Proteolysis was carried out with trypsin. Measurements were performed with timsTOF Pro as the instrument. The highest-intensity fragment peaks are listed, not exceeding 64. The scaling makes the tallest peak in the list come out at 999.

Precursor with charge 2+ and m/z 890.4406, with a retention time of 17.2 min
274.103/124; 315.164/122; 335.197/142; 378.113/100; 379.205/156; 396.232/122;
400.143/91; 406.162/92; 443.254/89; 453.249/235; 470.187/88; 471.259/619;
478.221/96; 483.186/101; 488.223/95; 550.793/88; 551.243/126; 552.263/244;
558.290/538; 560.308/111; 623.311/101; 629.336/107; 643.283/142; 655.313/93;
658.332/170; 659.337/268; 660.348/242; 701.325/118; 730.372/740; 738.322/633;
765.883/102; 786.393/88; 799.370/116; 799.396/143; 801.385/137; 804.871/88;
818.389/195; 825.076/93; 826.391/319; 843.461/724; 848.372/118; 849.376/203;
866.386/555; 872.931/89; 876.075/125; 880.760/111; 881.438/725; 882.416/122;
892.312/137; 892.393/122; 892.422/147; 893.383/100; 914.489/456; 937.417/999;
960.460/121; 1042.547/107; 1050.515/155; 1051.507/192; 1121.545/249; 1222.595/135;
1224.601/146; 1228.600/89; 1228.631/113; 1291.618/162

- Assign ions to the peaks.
  552.263 (y6); 738.322 (y8 +GE); 866.386 (y9 +Q); 937.417 (y10 +A); 1050.515 (y11 +I); 1121.545 (y12 +A); 1222.595 (y13 +T); 655.313 (y14(2+) +S); 826.391 (y18(2+)); 315.164 (b3 +KGE); 471.259 (b5 +GV); 558.290 (b6 +S); 659.337 (b7 +T); 730.372 (b8 +A); 843.461 (b9 +I); 914.489 (b10 +A); 1042.547 (b11 +Q); 1228.631 (b13 +GE); 658.332 (b14(2+) +S); 848.372 (y9-18); 1291.618 (y14-18); 453.249 (b5-18); 881.438 (parent-18(2+)); 274.103 (internal-GES)

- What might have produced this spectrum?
  KGEGVSTAIAQGESSSGSK - very strong, 99%

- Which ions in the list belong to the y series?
  y6, y8, y9, y10, y11, y12, y13, y14 and y18.